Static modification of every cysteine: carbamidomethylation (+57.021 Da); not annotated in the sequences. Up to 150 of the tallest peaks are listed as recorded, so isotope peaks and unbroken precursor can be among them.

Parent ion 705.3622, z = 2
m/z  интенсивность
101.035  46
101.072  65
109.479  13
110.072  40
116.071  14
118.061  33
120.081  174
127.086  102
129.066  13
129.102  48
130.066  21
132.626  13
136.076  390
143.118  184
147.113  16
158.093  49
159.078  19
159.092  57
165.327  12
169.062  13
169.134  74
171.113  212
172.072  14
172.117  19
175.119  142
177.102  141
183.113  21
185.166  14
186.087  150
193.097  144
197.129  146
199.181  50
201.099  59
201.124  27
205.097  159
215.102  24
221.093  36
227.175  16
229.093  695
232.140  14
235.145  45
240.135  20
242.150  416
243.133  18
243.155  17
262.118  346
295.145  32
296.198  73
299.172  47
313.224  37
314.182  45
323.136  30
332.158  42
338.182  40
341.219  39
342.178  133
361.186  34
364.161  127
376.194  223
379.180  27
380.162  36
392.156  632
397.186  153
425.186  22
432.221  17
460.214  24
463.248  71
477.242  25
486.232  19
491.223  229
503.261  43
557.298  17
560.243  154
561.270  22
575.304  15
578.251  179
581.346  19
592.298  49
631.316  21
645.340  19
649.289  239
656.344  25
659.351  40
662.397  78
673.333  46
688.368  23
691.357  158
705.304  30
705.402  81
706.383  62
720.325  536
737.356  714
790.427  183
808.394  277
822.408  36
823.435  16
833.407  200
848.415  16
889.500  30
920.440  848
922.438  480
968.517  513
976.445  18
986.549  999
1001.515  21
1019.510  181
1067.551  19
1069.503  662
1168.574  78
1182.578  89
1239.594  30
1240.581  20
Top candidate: GIAVFNAPYSNTR - 99%
Mods: none | Formula: C63H96N18O19 | Monoisotopic mass: 1408.7099 Da | Precursor mass error: -0.0 ppm | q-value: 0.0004 | Protein match: D-3-phosphoglycerate dehydrogenase (serA, A0A077JKG5) | Protein's organism: Pseudomonas aeruginosa
Fragment assignments:
| m/z | ion |
|---|---|
| 175.119 | y1 |
| 477.242 | y4 |
| 737.356 | y6 |
| 808.394 | y7 |
| 922.438 | y8 |
| 1069.503 | y9 |
| 1168.574 | y10 |
| 171.113 | b2 |
| 242.150 | b3 |
| 341.219 | b4 |
| 158.093 | y1-17 |
| 460.214 | y4-17 |
| 720.325 | y6-17 |
| 656.344 | b7-17 |
| 143.118 | a2 |
| 313.224 | a4 |
| 332.158 | int APY |
| 361.186 | int VFN |
| 432.221 | int AVFN |
| 120.081 | imm(F) |
| 136.076 | imm(Y) |
| 172.117 | b2+i |
| 243.155 | b3+i |

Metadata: Origin (species): Pseudomonas aeruginosa BWHPSA046. Sample details: strain: PAO1; material: total cell lysate; extract: streptavidin enrichment of desthiobiotin-clicked proteins. Cleaved with trypsin. Analysis was carried out on Q Exactive Plus. Note that fragments of known charge are reported as if singly charged.